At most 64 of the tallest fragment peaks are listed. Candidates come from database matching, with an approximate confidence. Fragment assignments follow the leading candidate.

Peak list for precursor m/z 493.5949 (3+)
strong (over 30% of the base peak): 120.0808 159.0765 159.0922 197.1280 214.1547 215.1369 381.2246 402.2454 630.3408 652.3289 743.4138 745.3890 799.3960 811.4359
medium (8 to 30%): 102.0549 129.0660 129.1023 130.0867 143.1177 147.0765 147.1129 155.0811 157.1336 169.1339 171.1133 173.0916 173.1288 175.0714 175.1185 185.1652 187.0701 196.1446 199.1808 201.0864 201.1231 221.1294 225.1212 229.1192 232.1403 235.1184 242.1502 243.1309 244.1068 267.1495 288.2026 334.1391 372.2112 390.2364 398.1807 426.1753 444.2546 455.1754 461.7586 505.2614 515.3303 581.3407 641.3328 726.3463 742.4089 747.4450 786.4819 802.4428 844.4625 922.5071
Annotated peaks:
a1: 102.0549
y1-H2O: 129.1023
y1-NH3: 130.0867
y1: 147.1129
Imm-W: 159.0922
a2: 173.0916
b2: 201.0864
y3: 381.2246
b4-H2O: 426.1753
y9^2: 461.7586
y5: 581.3407
y9: 922.5071
Candidate: EAGWIGGNITVPHK
ID confidence: 0.90
Chemical formula: C67H103N19O19; Precursor error: -3.3 ppm; Bond coverage: 5 of 13; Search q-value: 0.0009; Measured neutral mass: 1477.763 Da; Order not fixed by the main ion series: E1-A2, G3-I5, G6-I9, T10-V11, P12-H13
Further peaks fit a co-eluting peptide: DAFFDAATK (2+), giving b2 187.0701, b3 334.1391, y4 390.2364, y5 505.2614, y6 652.3289, y7 799.3960

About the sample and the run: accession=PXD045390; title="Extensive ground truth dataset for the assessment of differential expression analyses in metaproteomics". The proteins had been digested by trypsin. Acquisition details: instrument Orbitrap Exploris 480, fragmentation HCD.